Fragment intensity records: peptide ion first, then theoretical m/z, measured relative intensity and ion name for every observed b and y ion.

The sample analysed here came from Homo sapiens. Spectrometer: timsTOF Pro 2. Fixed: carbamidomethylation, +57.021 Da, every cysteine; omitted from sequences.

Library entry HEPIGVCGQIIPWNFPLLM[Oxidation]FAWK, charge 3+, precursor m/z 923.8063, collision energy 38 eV
267.109 [19] "b2"
333.192 [17] "y2"
397.187 [36] "b7++"
404.229 [28] "y3"
425.697 [41] "b8++"
477.246 [21] "b4"
489.727 [41] "b9++"
511.281 [23] "y8++"
546.269 [58] "b10++"
551.298 [21] "y4"
602.811 [32] "b11++"
633.336 [19] "b6"
641.836 [38] "y10++"
698.333 [55] "y5"
783.402 [100] "y12++"
793.366 [35] "b7"
801.398 [29] "b14++"
811.417 [15] "y6"
839.944 [41] "y13++"
850.388 [22] "b8"
874.932 [24] "b15++"
896.486 [27] "y14++"
978.446 [14] "b9"
1021.554 [8] "y8"
1091.530 [23] "b10"
1168.622 [23] "y9"
1204.614 [31] "b11"
1252.155 [25] "y21++"
1282.665 [18] "y10"
1312.153 [25] "b22++"
1468.745 [18] "y11"
1487.746 [18] "b13"
1565.797 [13] "y12"

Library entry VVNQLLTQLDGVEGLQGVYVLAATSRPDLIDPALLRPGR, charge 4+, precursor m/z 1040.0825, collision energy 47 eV
329.193 [44] "y3"
440.280 [100] "y8++"
441.246 [58] "b4"
554.330 [66] "b5"
554.335 [62] "y10++"
610.877 [61] "y11++"
667.414 [78] "b6"
668.391 [32] "y12++"
768.461 [38] "b7"
889.008 [75] "y16++"
896.520 [56] "b8"
960.045 [72] "y18++"
1009.604 [28] "b9"
1016.587 [71] "y19++"
1066.121 [51] "y20++"
1225.698 [59] "y23++"

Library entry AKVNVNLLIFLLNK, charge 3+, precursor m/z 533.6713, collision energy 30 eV
261.156 [41] "y2"
313.685 [68] "b6++"
370.227 [31] "b7++"
374.240 [31] "y3"
374.242 [21] "y6++"
413.251 [19] "b4"
487.324 [25] "y4"
487.326 [19] "y8++"
512.319 [28] "b5"
613.387 [7] "b11++"
626.362 [35] "b6"
634.392 [67] "y5"
739.446 [62] "b7"
747.476 [100] "y6"
852.530 [34] "b8"
860.560 [32] "y7"
965.614 [16] "b9"
973.644 [15] "y8"
1112.683 [3] "b10"

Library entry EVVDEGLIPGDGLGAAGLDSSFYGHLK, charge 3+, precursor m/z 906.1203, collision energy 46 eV
443.214 [16] "b4"
454.277 [22] "y4"
572.256 [24] "b5"
617.341 [22] "y5"
629.278 [16] "b6"
742.362 [18] "b7"
764.409 [27] "y6"
851.441 [24] "y7"
855.446 [3] "b8"
931.458 [100] "y19++"
938.473 [26] "y8"
988.000 [28] "y20++"
1053.500 [24] "y9"
1137.574 [28] "y23++"
1166.584 [12] "y10"
1181.568 [7] "b12"
1223.605 [35] "y11"
1294.643 [25] "y12"
1294.652 [14] "b13"
1422.701 [22] "y14"
1422.711 [25] "b15"

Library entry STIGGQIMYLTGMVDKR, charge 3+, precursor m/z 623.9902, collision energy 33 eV
259.158 [20] "y4++"
303.214 [9] "y2"
324.679 [21] "y5++"
359.193 [22] "b4"
403.713 [38] "y7++"
418.241 [13] "y3"
460.255 [12] "y8++"
517.309 [22] "y4"
541.787 [17] "y9++"
544.273 [19] "b6"
607.307 [23] "y10++"
648.350 [29] "y5"
657.357 [7] "b7"
663.849 [37] "y11++"
705.371 [15] "y6"
727.878 [11] "y12++"
756.389 [7] "y13++"
784.900 [100] "y14++"
788.397 [10] "b8"
806.419 [40] "y7"
841.442 [28] "y15++"
848.426 [12] "b16++"
919.503 [33] "y8"
951.460 [19] "b9"
1064.545 [6] "b10"
1082.566 [18] "y9"
1213.607 [16] "y10"
1326.691 [10] "y11"

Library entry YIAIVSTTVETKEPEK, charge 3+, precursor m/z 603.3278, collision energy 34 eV
277.155 [64] "b2"
348.192 [45] "b3"
373.208 [61] "y3"
430.722 [100] "y7++"
461.276 [15] "b4"
480.256 [69] "y8++"
502.251 [50] "y4"
530.780 [6] "y9++"
560.344 [41] "b5"
581.304 [90] "y10++"
624.820 [77] "y11++"
630.346 [26] "y5"
674.354 [50] "y12++"
730.896 [62] "y13++"
731.393 [71] "y6"
766.414 [70] "y14++"
766.914 [91] "b14++"
822.956 [53] "y15++"
860.436 [69] "y7"
959.504 [43] "y8"
1060.552 [64] "y9"
1161.600 [28] "y10"
1248.632 [28] "y11"
1347.700 [24] "y12"

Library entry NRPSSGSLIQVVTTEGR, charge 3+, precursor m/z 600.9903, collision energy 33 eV
271.151 [29] "b2"
361.183 [37] "y3"
462.231 [38] "y4"
563.278 [25] "y5"
570.312 [75] "b11++"
662.347 [100] "y6"
686.322 [14] "b7"
761.415 [29] "y7"
799.406 [43] "b8"
889.474 [26] "y8"
912.490 [29] "b9"
1002.558 [4] "y9"
1040.548 [37] "b10"
1139.617 [26] "b11"

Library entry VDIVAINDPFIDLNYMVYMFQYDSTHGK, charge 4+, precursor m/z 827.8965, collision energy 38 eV
215.103 [75] "b2"
328.187 [57] "b3"
427.255 [77] "b4"
442.241 [41] "y4"
468.215 [73] "y8++"
498.292 [75] "b5"
529.273 [42] "y5"
611.376 [38] "b6"
644.300 [63] "y6"
688.801 [68] "y11++"
725.419 [43] "b7"
738.335 [62] "y12++"
803.855 [89] "y13++"
807.363 [30] "y7"
840.446 [36] "b8"
885.387 [75] "y14++"
935.422 [54] "y8"
937.499 [34] "b9"
942.408 [100] "y15++"
998.950 [46] "y16++"
1056.464 [18] "y17++"
1082.490 [38] "y9"
1084.567 [42] "b10"
1113.006 [43] "y18++"
1186.540 [34] "y19++"
1213.531 [29] "y10"
1235.066 [60] "y20++"
1312.678 [13] "b12"
1376.594 [35] "y11"
1475.662 [36] "y12"

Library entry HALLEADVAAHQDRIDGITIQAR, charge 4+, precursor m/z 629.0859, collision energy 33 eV
209.103 [29] "b2"
322.187 [15] "b3"
351.219 [4] "y6++"
374.215 [11] "y3"
375.693 [18] "b7++"
425.227 [16] "b8++"
435.271 [22] "b4"
460.745 [31] "b9++"
487.299 [12] "y4"
564.314 [12] "b5"
564.793 [12] "b11++"
571.836 [21] "y10++"
588.346 [38] "y5"
628.823 [18] "b12++"
629.349 [11] "y11++"
635.351 [4] "b6"
686.336 [15] "b13++"
693.378 [49] "y12++"
701.430 [11] "y6"
750.378 [100] "b7"
758.452 [28] "y7"
761.908 [33] "y13++"
797.426 [31] "y14++"
832.945 [54] "y15++"
849.446 [16] "b8"
873.479 [11] "y8"
882.479 [25] "y16++"
906.953 [12] "b17++"
920.484 [8] "b9"
939.993 [15] "y17++"
963.495 [14] "b18++"
975.511 [31] "y18++"
986.563 [6] "y9"
991.521 [22] "b10"
1014.019 [15] "b19++"
1040.032 [18] "y19++"
1096.575 [17] "y20++"
1142.664 [12] "y10"

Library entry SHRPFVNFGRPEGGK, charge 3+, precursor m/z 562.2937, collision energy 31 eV
381.199 [53] "b3"
487.251 [56] "y5"
493.254 [100] "b8++"
625.320 [61] "b5"
700.374 [31] "y7"
724.389 [65] "b6"
730.891 [76] "y13++"
838.432 [40] "b7"
847.442 [53] "y8"
961.485 [57] "y9"
1207.622 [57] "y11"